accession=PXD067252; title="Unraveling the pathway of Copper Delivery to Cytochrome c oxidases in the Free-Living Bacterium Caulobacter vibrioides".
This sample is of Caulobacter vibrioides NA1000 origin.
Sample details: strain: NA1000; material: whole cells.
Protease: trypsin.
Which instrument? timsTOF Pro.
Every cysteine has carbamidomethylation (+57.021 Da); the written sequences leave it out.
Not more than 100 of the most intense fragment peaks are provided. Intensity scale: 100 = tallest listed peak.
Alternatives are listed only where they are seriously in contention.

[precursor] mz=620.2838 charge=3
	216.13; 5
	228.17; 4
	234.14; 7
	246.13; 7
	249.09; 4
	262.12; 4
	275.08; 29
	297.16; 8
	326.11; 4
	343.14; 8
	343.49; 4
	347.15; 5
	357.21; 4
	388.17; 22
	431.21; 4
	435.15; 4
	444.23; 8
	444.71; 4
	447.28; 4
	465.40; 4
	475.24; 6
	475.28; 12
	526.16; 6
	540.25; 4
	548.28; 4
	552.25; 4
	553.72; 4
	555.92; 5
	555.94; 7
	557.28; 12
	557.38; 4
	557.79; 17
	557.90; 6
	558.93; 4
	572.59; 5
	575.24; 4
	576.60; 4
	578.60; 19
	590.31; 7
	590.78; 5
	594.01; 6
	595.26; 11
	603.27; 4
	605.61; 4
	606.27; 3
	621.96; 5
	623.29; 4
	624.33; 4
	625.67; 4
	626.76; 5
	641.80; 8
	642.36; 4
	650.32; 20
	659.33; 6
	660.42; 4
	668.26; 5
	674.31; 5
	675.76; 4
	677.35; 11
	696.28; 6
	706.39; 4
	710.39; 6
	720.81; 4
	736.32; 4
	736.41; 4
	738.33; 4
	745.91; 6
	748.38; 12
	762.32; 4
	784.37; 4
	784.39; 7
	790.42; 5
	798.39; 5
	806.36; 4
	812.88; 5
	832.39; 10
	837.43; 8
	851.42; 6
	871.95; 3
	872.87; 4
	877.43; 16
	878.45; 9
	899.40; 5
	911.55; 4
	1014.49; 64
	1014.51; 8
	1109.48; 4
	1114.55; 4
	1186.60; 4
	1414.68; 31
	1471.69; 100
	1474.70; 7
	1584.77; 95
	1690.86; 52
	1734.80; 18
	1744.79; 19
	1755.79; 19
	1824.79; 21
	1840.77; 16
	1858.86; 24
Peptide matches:
1) NCLGDWVHEASDGAISK (99%)
Modified residues: only the fixed ones
Formula: C78H119N23O28S
Mass error: -1.1 ppm
Cleavages seen: 13 of 16
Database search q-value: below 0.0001
Species: Caulobacter vibrioides
Neutral mass: 1857.830 Da
Order taken from the database: G13-I15, S16-K17
Assigned peaks: 216.13 -> y2-H2O+; 234.14 -> y2+; 275.08 -> b2+; 388.17 -> b3+; 475.28 -> y5+; 548.28 -> y11-H2O++; 557.28 -> y11++; 590.31 -> y6+; 626.76 -> b11-NH3++; 641.80 -> y12-NH3++; 650.32 -> y12++; 659.33 -> y7-H2O+; 677.35 -> y7+; 748.38 -> y8+; 784.37 -> y15-NH3++; 877.43 -> y9+; 1014.49 -> y10+; 1414.68 -> y13+; 1471.69 -> y14+; 1584.77 -> y15+; 1744.79 -> y16+